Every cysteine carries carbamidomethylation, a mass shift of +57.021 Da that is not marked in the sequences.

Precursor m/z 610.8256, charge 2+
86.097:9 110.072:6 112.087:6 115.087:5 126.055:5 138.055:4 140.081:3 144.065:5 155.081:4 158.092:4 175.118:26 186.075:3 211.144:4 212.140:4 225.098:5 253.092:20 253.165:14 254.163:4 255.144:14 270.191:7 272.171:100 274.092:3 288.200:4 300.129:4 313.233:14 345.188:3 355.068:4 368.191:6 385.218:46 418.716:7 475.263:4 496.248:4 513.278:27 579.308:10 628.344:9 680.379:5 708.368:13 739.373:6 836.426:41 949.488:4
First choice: LRDPPEPGSPR, 0.99
Mods: none
Elemental formula: C52H85N17O17
Precursor mass error: +4.7 ppm
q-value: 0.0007
Protein: Macrophage colony-stimulating factor 1 (CSF1, P09603)
Protein positions: 394-404
Organism: Homo sapiens
Measured neutral mass: 1219.637 Da
Residues whose order the peaks leave open: L1-R2, P5-E6, P7-S9
Peak labels:
86.097 9 imm L/I
110.072 6 unknown
112.087 6 imm R-NH3
115.087 5 unknown
126.055 5 unknown
138.055 4 unknown
140.081 3 unknown
144.065 5 unknown
155.081 4 int PG
158.092 4 y1-NH3
175.118 26 y1
186.075 3 unknown
211.144 4 unknown
212.140 4 unknown
225.098 5 unknown
253.092 20 unknown
253.165 14 b2-NH3
254.163 4 y2-H2O
255.144 14 y2-NH3
270.191 7 b2
272.171 100 y2
274.092 3 unknown
288.200 4 unknown
300.129 4 unknown
313.233 14 unknown
345.188 3 unknown
355.068 4 unknown
368.191 6 b3-NH3
385.218 46 b3
418.716 7 y8 2+
475.263 4 unknown
496.248 4 y5-NH3
513.278 27 y5
579.308 10 unknown
628.344 9 unknown
680.379 5 unknown
708.368 13 b6
739.373 6 y7
836.426 41 y8
949.488 4 unknown

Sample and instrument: This sample is of Homo sapiens origin. The study surveys proteins other than human chorionic gonadotrophin in commercial hCG pharmaceutical formulations. Several batches of urine-derived products and one recombinant product were digested and analysed by shotgun proteomics to identify contaminating urinary proteins. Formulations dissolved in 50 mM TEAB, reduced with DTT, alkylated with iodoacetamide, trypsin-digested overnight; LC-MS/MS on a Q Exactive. The protease here was trypsin. Instrument and fragmentation method: Q Exactive, HCD.